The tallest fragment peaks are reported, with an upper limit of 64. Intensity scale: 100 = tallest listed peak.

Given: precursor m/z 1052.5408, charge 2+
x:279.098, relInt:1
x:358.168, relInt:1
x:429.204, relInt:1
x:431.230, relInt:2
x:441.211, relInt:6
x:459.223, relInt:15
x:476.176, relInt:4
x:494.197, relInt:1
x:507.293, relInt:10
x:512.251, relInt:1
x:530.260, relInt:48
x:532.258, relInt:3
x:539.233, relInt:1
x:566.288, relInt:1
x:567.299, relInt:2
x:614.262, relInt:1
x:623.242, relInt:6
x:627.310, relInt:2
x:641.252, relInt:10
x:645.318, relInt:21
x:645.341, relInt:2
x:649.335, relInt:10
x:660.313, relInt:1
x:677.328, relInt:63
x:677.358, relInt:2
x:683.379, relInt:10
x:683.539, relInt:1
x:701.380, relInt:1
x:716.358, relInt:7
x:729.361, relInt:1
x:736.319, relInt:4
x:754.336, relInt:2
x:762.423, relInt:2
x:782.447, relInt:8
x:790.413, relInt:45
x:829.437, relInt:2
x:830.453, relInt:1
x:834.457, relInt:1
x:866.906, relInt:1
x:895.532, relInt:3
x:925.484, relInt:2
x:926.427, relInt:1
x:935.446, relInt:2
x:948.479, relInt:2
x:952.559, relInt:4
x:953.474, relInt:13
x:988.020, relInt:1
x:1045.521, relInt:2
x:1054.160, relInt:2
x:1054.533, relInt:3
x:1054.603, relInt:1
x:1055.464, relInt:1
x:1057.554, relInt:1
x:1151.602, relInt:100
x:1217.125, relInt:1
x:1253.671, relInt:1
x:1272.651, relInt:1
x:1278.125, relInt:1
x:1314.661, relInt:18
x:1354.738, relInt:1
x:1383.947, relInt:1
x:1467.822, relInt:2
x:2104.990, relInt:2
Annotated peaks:
y6 645.32
y7 +A 716.36
y8 +L 829.44
y11 +PPQ 1151.60
y12 +Y 1314.66
b4 459.22
b5 +A 530.26
b6 +F 677.33
b7 +L 790.41
b8 +Y 953.47
y4-H2O 429.20
y6-H2O 627.31
y11-H2O++ 567.30
y18-H2O++ 988.02
b4-H2O 441.21
b5-H2O 512.25
a4 431.23
a6 649.34
a8 925.48
int. PPQLA 507.29
Sequences that fit:
1. (pyro)-QISFAFLYPPQLAPTQDGK | high
Calculated monoisotopic mass: 2103.0677 Da
Explained intensity: 79%
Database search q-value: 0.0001
Neutral mass: 2103.067 Da
Order not shown by the fragments: Q1-F4, P9-Q11, P14-K19

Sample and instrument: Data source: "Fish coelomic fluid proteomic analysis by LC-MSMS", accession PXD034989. Digest: trypsin. The instrument was timsTOF Pro.